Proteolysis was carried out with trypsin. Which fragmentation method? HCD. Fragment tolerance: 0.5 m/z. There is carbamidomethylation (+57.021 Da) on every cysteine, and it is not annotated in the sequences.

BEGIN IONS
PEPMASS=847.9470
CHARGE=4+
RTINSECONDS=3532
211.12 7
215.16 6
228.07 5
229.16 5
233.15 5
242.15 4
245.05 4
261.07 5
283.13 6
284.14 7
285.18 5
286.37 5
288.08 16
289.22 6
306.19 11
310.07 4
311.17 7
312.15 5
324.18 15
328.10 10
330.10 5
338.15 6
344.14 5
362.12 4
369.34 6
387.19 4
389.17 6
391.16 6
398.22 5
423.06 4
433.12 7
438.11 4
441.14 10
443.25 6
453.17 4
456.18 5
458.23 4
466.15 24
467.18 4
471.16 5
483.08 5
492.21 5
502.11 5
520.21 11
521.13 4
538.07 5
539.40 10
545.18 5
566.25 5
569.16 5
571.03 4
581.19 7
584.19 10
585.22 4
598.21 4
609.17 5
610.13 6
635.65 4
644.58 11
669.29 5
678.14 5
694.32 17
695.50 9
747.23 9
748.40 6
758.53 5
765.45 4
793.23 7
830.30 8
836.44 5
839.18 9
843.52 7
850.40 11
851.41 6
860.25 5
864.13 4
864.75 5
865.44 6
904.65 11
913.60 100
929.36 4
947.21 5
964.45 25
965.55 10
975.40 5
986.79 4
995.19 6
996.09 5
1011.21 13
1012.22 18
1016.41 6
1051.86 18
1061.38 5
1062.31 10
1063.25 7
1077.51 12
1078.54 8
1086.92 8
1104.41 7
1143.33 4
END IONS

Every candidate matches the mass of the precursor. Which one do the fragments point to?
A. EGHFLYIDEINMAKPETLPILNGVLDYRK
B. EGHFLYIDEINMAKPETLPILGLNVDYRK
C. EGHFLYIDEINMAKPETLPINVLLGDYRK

A, that is, EGHFLYIDEINMAKPETLPILNGVLDYRK. Counting the matched b and y ions gives 26 for A, 24 for B and 24 for C.

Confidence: high
Ions assigned: b3 = 324.18, y3 = 466.15, y3 M+1 = 467.18, b4 = 471.16, y9²⁺ = 539.40, y4 = 581.19, b5 = 584.19, b5 M+1 = 585.22, y11²⁺ = 644.58, y5 = 694.32, y5 M+1 = 695.50, b6 = 747.23, b6 M+1 = 748.40, y7 = 850.40, y7 M+1 = 851.41, y8 = 964.45, y8 M+1 = 965.55, b8 = 975.40, b18²⁺ = 1051.86, y9 = 1077.51, y9 M+1 = 1078.54, b9 = 1104.41